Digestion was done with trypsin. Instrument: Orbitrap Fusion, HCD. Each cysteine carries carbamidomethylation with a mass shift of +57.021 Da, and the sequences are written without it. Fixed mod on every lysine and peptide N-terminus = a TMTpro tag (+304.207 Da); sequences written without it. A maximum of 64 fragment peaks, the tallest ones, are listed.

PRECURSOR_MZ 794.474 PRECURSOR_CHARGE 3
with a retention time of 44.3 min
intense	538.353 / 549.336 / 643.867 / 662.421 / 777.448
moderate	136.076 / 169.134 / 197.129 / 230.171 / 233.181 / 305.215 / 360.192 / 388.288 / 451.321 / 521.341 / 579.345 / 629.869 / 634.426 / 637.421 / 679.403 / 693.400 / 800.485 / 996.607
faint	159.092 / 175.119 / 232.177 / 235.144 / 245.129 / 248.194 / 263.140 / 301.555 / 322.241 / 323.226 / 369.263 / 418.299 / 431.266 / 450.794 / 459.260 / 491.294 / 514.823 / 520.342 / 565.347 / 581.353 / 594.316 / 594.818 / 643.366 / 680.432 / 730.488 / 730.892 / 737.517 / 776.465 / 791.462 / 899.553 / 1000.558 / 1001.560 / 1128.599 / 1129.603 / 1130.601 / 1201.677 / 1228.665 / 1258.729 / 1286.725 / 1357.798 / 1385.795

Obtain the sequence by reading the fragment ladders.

Precursor m/z 794.474 at 3+ works out to 2380.400 Da neutral mass.

In the y series, reading runs from the C-terminus and begins at water plus a proton (19.018):
y1 451.321: +432.303 = K(+304.21)
y2 538.353: +87.032 = S
y3 637.421: +99.068 = V
y4 800.485: +163.064 = Y
y5 899.553: +99.068 = V
y6 996.607: +97.054 = P
Step from the last y ion to MH+: 1384.80 = unidentified residues

Series: b; read from: N-terminus; start: a proton (1.007):
b1 737.517: +736.510 = K(+304.21) with the terminal +304.21
b(n) 1286.725: +549.208 = unidentified residues
b(n) 1385.795: +99.070 = V

These steps get as far as K[gap 549.208]VPVYVSK, leaving the gaps open.

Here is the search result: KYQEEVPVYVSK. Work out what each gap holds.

549.208: YQEE, 549.207 by calculation
Whole peptide: calculated 2380.382 Da, measured 2380.400.

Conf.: highly likely
Ions assigned:
643.867,b5++
538.353,y2
451.321,y1
305.215,cleaved tag
693.400,b6++
637.421,y3
800.485,y4
996.607,y6
579.345,b4++
197.129,int(VP)
169.134,int(VP-CO)
360.192,int(PVY)
136.076,Y immonium
1286.725,b5
514.823,b3++
1385.795,b6
235.144,int(VY-CO)
737.517,b1
369.263,b1++
899.553,y5
520.342,y2-H2O
1357.798,a6
450.794,b2++
1258.729,a5
459.260,int(VPVY)
263.140,int(VY)
791.462,b8++